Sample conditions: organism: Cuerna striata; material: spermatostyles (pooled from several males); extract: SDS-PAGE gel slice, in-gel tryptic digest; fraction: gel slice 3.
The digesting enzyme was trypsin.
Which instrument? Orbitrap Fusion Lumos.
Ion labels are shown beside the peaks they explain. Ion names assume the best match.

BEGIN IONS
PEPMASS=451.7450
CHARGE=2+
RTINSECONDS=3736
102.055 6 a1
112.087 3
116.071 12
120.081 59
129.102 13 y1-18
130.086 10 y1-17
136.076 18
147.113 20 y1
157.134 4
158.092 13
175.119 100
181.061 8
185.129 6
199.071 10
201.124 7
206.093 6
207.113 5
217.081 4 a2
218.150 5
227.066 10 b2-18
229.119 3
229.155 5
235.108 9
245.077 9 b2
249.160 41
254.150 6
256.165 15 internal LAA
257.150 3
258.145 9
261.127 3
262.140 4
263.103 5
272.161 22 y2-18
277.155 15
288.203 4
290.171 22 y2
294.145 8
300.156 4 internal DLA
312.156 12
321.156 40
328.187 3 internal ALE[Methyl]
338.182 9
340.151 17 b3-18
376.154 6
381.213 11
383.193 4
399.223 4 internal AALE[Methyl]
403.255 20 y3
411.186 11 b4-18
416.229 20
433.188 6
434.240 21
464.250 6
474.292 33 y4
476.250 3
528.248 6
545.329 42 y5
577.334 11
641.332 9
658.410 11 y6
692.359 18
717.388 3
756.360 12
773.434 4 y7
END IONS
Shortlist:
* EDLAALE[Methyl]K	very likely
Modified residues: methylation on E7; Calculated mass: 901.4757 Da; Share of listed intensity explained: 33%; Cleavages seen: 7 of 7; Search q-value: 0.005; Residues the ladder does not order: none